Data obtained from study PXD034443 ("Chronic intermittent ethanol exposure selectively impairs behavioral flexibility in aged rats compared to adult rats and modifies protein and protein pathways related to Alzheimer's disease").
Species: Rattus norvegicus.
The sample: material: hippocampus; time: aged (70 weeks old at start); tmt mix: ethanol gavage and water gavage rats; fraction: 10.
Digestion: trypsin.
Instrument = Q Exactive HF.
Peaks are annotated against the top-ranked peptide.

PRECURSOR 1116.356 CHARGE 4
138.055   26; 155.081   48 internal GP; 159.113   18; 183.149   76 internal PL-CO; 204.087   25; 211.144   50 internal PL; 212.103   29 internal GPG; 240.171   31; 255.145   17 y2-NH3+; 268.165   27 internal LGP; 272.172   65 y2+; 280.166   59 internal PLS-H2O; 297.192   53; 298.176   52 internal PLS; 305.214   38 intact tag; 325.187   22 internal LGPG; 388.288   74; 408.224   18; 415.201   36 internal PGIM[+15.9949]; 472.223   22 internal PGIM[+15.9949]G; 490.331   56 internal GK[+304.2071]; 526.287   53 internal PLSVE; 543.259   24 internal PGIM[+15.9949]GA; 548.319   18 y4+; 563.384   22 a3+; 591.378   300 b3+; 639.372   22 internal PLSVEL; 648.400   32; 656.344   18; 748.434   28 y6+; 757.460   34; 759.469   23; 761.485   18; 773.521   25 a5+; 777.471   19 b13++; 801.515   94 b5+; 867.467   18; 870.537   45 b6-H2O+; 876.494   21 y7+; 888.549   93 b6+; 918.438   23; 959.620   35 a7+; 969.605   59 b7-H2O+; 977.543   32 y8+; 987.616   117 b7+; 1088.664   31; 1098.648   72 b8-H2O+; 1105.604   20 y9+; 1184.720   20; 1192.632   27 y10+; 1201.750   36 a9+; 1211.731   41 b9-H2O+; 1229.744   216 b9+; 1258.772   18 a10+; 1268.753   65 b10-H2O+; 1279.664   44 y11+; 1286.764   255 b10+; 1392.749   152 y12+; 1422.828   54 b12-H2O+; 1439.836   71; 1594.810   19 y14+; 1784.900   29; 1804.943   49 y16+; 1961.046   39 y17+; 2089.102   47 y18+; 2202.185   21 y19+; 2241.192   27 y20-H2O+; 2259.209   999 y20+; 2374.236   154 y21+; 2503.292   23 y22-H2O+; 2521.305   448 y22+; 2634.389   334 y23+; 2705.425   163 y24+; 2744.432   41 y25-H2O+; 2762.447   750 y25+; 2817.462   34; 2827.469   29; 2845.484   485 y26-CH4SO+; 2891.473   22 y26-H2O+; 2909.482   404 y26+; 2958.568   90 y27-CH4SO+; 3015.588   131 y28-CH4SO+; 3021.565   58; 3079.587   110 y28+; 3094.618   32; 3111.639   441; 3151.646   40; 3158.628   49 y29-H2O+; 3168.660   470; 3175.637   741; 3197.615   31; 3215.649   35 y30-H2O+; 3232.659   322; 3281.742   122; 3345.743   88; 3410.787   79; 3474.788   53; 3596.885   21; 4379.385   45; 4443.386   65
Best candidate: TGK[+304.2071]PLSVELGPGIM[+15.9949]GAIFDGIQRPLSDISSQTQSIYIPR
Estimated probability: 0.80
Runners-up: TGK[+304.2071]PLSVELGP[+15.9949]GIMGAIFDGIQRPLSDISSQTQSIYIPR (0.20)
These differ only in where the modification sits.
Source protein: V-type proton ATPase catalytic subunit A (Atp6v1a, A0A1W2Q641); Location: 128-166; Species: Rattus norvegicus; Precursor neutral mass: 4461.395 Da